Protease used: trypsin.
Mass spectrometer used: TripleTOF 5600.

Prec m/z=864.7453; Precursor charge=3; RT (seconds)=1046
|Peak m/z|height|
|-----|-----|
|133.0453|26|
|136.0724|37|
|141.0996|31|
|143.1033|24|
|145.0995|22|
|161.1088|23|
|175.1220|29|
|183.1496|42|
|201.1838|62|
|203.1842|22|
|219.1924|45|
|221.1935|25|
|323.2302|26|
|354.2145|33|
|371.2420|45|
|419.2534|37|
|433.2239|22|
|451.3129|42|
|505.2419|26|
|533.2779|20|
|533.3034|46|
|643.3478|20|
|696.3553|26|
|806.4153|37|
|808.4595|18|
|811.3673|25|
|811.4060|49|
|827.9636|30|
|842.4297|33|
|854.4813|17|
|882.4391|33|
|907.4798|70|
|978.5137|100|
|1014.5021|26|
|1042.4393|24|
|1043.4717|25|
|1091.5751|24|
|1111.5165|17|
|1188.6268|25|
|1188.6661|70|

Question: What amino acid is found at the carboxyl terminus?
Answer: R (arginine).

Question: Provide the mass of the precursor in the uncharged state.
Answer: 2591.214 Da, calculated as (m/z − 1.00728) × 3.

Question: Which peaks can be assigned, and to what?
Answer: 978.5137 (y9) | 907.4798 (y8) | 533.3034 (b2) | 371.2420 (y3) | 419.2534 (b1) | 806.4153 (y7) | 882.4391 (b5) | 354.2145 (y3-NH3) | 175.1220 (y1) | 696.3553 (b3) | 1188.6268 (y11) | 1042.4393 (b6) | 1091.5751 (y10) | 643.3478 (y6)

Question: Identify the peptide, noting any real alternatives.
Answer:
  [+304.2054]-NNYDAC[+57.0215]STSSPIATYNASPVR | very high

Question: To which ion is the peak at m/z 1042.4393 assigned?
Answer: The ion b6 gives the peak at m/z 1042.4393; it corresponds to the first 6 residues (NNYDAC), charge 1+.

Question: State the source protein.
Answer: Phytocyanin domain-containing protein (Ahy_A01g001230, A0A445EMQ0), residues 219 to 239.

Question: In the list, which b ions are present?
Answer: b1, b2, b3, b5 and b6.